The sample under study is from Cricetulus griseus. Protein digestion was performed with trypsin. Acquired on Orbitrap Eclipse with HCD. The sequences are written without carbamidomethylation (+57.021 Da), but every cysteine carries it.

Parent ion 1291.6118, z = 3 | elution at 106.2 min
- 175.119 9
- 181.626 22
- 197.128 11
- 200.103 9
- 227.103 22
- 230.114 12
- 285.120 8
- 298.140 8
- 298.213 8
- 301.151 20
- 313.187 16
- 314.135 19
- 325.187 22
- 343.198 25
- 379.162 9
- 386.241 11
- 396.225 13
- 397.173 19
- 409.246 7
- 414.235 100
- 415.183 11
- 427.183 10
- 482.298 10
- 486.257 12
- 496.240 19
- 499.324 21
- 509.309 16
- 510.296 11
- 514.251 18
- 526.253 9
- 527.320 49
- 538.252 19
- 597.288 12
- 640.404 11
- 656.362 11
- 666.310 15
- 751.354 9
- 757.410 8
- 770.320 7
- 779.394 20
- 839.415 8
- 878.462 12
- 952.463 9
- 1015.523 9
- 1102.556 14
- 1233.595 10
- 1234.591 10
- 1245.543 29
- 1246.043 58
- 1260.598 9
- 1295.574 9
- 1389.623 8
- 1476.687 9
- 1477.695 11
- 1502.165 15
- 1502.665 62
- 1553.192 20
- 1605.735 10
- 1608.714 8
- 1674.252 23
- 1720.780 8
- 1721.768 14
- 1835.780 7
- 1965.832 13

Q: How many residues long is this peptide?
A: Number of residues: 34.

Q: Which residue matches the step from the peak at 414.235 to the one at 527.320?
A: gap=113.085; residue=leucine or isoleucine (L/I); residue mass=113.084

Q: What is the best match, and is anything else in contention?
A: LTQAIIETPESTVPEAEVEDDEGWMSHVLQFEDK
Assignment confidence: 99%

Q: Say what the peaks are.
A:
197.128: b2-H2O
200.103: internal QA
227.103: internal PE
230.114: internal TQ
298.140: internal PEA
298.213: internal AII
301.151: internal TQA
313.187: internal QAI
314.135: internal PES
325.187: b3-H2O
343.198: b3
386.241: a4
396.225: b4-H2O
414.235: b4
415.183: internal TPES
427.183: internal PEAE
499.324: a5
509.309: b5-H2O
510.296: b5-NH3
514.251: internal PESTV
526.253: internal PEAEV
527.320: b5
538.252: y4
640.404: b6
666.310: y5
779.394: y6
878.462: y7
1015.523: y8
1102.556: y9
1233.595: y10
1234.591: y10 13C
1245.543: y21(2+)
1246.043: y21(2+) 13C
1476.687: y12
1477.695: y12 13C
1502.165: y26(2+)
1605.735: y13
1720.780: y14
1721.768: y30-NH3(2+)
1835.780: y15